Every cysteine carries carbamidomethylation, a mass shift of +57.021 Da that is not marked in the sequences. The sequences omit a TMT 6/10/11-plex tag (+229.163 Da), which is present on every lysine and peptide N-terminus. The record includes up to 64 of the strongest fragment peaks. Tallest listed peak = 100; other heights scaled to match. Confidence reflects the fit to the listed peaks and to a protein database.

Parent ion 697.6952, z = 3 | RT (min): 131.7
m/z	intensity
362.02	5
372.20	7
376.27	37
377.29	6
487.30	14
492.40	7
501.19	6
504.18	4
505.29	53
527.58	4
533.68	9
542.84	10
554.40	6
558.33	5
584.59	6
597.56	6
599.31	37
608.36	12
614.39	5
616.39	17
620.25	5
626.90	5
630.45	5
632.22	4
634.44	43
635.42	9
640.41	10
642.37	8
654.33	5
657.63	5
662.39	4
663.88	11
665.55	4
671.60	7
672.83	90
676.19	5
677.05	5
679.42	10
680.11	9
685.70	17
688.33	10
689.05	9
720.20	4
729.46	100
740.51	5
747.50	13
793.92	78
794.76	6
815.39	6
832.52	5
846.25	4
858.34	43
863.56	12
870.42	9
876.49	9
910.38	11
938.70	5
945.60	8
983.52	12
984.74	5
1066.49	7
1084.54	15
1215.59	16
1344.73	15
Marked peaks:
376.27  y1
505.29  y2
634.44  y3
747.50  y4
876.49  y5
504.18  y6++
654.33  b3
870.42  b5
983.52  b6
492.40  b6++
1084.54  b7
542.84  b7++
1215.59  b8
608.36  b8++
1344.73  b9
672.83  b9++
729.46  b10++
793.92  b11++
858.34  b12++
487.30  y2-H2O
616.39  y3-H2O
599.31  b8-H2O++
663.88  b9-H2O++
377.29  y1 isotope
635.42  y3 isotope
Rank 1: NYFSELTMELEEK
How sure: 0.99
PTMs: only the fixed ones; Elemental formula: C88[13C]8H149N17[15N]2O30S; Calculated monoisotopic mass: 2090.0648 Da; Precursor mass error: -0.5 ppm; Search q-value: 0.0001; Protein's organism: Homo sapiens

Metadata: Sample from Homo sapiens. Experimental condition: fraction: 5. Protease for the digest: trypsin. Fragmentation by CID; spectra measured on Orbitrap Fusion Lumos. Fragment masses are of low resolution, good to about 0.5 m/z.